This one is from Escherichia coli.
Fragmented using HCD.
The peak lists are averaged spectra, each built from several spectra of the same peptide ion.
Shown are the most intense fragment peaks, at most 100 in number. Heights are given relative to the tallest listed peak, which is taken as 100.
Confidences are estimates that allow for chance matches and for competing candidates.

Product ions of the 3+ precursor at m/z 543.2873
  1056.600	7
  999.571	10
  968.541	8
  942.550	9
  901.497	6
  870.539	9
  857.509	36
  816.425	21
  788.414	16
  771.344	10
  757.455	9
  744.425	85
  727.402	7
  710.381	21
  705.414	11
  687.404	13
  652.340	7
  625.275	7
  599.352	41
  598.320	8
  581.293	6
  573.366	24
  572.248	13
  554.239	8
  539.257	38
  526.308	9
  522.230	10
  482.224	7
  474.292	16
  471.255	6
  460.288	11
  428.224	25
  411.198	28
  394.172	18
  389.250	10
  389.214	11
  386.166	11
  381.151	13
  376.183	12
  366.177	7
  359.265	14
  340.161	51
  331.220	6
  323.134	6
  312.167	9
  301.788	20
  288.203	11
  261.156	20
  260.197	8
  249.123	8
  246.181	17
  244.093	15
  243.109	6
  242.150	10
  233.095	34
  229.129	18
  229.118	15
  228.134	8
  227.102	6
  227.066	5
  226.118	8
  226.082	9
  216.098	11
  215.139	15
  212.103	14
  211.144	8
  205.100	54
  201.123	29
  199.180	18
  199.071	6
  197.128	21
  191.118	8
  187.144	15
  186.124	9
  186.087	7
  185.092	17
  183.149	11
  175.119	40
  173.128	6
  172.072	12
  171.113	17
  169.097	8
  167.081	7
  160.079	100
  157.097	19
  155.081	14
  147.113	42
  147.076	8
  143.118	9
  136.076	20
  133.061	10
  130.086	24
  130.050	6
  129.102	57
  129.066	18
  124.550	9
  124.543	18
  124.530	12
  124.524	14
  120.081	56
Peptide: MTPGGQAQIGNVDLVK (0.99)
Mods: none
Molecular formula: C69H118N20O23S
Calculated mass: 1626.8399 Da
Matched intensity: 37%
Order not shown by the fragments: M1-T2, P3-Q6, A7-Q8
Peak assignments: {"744.425": "y7", "129.102": "y1-H2O", "205.100": "a2", "340.161": "int(PGGQ)", "147.113": "y1", "539.257": "int(PGGQAQ)", "857.509": "y8", "233.095": "b2", "411.198": "int(PGGQA)", "573.366": "y5", "130.086": "y1-NH3", "246.181": "y2", "474.292": "y4", "212.103": "int(PGG)", "359.265": "y3", "687.404": "y6", "572.248": "b6", "386.166": "int(GNVD)", "771.344": "b8", "554.239": "b6-H2O", "968.541": "y9-NH3", "625.275": "b7-H2O", "727.402": "y7-NH3", "1056.600": "y10", "243.109": "int(GGQ)"}